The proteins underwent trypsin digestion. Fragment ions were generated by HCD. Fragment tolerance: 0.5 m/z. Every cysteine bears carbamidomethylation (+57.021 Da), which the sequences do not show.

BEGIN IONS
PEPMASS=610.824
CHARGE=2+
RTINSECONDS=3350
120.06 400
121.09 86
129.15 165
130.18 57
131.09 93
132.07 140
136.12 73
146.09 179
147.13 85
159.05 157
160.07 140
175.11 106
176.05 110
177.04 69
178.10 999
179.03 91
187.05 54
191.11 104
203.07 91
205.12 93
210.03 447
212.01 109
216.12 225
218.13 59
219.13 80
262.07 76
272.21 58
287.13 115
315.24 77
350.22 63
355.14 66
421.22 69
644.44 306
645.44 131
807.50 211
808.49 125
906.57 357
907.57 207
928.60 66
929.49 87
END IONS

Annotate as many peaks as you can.
imm(F) 120.06
a2 131.09
imm(Y) 136.12
b2 159.05
y1 175.11
b3 216.12
y2 272.21
a4 287.13
b4 315.24
y5 644.44
y5 13C 645.44
y6 807.50
y6 13C 808.49
y7 906.57
y7 13C 907.57

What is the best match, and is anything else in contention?
SAGVVYPFQPR (confidence 99%)

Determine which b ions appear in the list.
b2, b3 and b4.

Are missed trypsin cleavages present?
No site was missed.

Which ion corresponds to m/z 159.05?
Peak at m/z 159.05, assigned b2: the first 2 residues (SA), charge 1+.

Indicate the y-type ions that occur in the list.
y1, y2, y5, y6 and y7.